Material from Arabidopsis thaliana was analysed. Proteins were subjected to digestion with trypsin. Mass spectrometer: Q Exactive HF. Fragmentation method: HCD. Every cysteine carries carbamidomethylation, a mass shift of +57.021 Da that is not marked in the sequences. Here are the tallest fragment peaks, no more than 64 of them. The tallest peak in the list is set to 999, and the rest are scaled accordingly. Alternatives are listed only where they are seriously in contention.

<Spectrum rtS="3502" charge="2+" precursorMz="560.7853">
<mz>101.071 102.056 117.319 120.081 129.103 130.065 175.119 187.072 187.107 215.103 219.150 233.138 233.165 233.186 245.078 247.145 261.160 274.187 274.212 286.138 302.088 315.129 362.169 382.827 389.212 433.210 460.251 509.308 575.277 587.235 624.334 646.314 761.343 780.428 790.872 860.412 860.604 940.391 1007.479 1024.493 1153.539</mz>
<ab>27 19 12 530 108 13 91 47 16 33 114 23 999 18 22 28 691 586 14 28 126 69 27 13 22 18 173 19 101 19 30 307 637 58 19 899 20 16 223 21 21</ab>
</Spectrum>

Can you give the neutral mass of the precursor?
The m/z less the proton mass (1.00728), all multiplied by 2, is 1119.556 Da.

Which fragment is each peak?
175.119 y1
274.187 y2
389.212 y3
460.251 y4
575.277 y5
646.314 y6
761.343 y7
860.412 y8
1007.479 y9
261.160 b2
233.165 a2
187.072 internal DA
187.107 internal VD-CO
215.103 internal VD
219.150 internal FV-CO
247.145 internal FV
362.169 internal FVD
433.210 internal FVDA
120.081 F immonium

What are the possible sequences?
IFVDADADVR [0.99]
Likely also present: VGEQLEDEGVDSFKK [z=3] - b3 286.138, y4 509.308, y5 624.334, y7 780.428, y9 1024.493, y10 1153.539